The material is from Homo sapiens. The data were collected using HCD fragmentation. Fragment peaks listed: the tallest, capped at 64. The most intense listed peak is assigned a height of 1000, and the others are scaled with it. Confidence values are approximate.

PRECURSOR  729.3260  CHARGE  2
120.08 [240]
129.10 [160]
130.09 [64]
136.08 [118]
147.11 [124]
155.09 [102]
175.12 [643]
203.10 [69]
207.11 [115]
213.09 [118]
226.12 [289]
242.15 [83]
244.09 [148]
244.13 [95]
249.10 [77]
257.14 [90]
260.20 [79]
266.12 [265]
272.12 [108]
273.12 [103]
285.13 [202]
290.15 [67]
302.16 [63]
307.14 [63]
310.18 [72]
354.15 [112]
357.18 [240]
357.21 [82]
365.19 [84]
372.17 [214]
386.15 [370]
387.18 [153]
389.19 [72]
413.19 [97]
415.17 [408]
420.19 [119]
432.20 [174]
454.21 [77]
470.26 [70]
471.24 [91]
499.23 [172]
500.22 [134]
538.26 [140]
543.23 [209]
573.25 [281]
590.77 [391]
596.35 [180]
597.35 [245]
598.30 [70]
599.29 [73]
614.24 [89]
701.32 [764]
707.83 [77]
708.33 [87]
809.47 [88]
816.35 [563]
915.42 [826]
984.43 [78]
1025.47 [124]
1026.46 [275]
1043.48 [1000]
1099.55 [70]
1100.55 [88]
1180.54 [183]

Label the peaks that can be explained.
175.12 -> y1, 290.15 -> y2, 538.26 -> y4, 701.32 -> y5, 816.35 -> y6, 915.42 -> y7, 1043.48 -> y8, 1180.54 -> y9, 590.77 -> y9++, 415.17 -> b3, 543.23 -> b4, 273.12 -> y2-NH3, 420.19 -> y3-NH3, 1025.47 -> y8-H2O, 1026.46 -> y8-NH3, 387.18 -> a3, 257.14 -> internal-FH-CO, 266.12 -> internal-HQ, 285.13 -> internal-FH, 365.19 -> internal-HQV, 413.19 -> internal-FHQ, 120.08 -> imm. F, 136.08 -> imm. Y

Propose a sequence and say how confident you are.
- [Carbamyl]-SFHQVDYTFDR	firm